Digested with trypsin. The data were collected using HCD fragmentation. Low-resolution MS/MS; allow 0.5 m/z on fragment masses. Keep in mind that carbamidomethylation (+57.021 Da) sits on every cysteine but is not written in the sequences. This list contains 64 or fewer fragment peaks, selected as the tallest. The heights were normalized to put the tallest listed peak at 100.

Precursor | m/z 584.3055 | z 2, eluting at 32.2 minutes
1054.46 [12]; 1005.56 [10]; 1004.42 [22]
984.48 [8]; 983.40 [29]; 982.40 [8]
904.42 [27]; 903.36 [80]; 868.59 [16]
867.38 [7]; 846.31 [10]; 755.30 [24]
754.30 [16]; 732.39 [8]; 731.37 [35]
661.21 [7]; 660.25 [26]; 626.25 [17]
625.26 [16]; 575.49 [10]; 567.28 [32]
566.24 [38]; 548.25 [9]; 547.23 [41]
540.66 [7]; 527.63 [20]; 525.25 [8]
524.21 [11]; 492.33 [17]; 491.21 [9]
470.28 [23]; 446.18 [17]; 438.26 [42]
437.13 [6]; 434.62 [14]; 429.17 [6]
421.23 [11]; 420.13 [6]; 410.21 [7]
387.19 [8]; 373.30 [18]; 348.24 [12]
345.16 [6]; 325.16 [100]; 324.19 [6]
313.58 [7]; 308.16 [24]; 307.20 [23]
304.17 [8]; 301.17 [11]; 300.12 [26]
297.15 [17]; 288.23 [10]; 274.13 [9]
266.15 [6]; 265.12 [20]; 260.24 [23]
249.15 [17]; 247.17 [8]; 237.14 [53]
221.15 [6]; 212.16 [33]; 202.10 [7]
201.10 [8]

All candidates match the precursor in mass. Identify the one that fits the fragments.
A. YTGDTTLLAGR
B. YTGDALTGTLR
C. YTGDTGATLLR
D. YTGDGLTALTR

B; YTGDALTGTLR. Matches (b and y ions) = 6 for A, 11 for B, 7 for C and 6 for D.

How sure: very high, 99%
Peak assignments: y2+ = 288.23, y4+ = 446.18, y5+ = 547.23, y5++ = 274.13, y6+ = 660.25, y7+ = 731.37, y8+ = 846.31, y9+ = 903.36, y10+ = 1004.42, b2+ = 265.12, b4+ = 437.13, y4-NH3+ = 429.17, b4-NH3+ = 420.13, a2+ = 237.14, precursor-H2O++ = 575.49, y5+ isotope = 548.25, y6+ isotope = 661.21, y7+ isotope = 732.39, y9+ isotope = 904.42, y10+ isotope = 1005.56